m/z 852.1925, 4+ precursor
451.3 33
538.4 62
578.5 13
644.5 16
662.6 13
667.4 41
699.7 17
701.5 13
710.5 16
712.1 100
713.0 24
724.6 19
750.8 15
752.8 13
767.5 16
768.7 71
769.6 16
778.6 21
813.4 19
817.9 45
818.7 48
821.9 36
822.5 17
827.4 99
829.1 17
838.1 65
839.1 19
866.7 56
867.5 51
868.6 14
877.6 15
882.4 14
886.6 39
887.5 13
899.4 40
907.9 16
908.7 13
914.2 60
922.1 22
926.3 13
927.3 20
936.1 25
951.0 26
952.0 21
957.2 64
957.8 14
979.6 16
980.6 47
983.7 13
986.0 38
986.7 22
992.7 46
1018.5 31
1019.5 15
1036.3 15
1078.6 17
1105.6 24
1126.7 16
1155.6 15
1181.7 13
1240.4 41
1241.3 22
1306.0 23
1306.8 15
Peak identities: 451.3 is y1 +K(tmtpro); 538.4 is y2 +S; 667.4 is y3 +E; 886.6 is y12++; 936.1 is y13++ +V; 992.7 is y14++ +L; 701.5 is b4; 817.9 is b12++; 882.4 is b13++ +E; 926.3 is b14++ +S; 1240.4 is b19++; 1306.0 is b20++ +M; 1306.8 is b9-NH3; 983.7 is b15++ or y14-H2O++
Peptide candidates:
1) (tmtpro)-LVALSEYDQVLVESDNENRMEESK(tmtpro), probability 99%
Modifications: a TMTpro tag on the N-terminus and a TMTpro tag on K24
Calculated mass: 3404.7267 Da
Mass error: +4.2 ppm
Precursor neutral mass: 3404.741 Da

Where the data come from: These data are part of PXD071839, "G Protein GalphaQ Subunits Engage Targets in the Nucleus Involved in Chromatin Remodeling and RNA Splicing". The sample originates from Homo sapiens. The sample: strain: HEK293A; material: cells; extract: streptavidin pulldown of biotinylated proteins; multiplexed conditions: Galphaq(Q209L)-TurboID, Galphaq(wild type)-TurboID, TurboID-CaaX control. Proteolysis was carried out with trypsin. Instrument and fragmentation method: Orbitrap Fusion, CID. Low-resolution MS/MS; allow 0.5 m/z on fragment masses.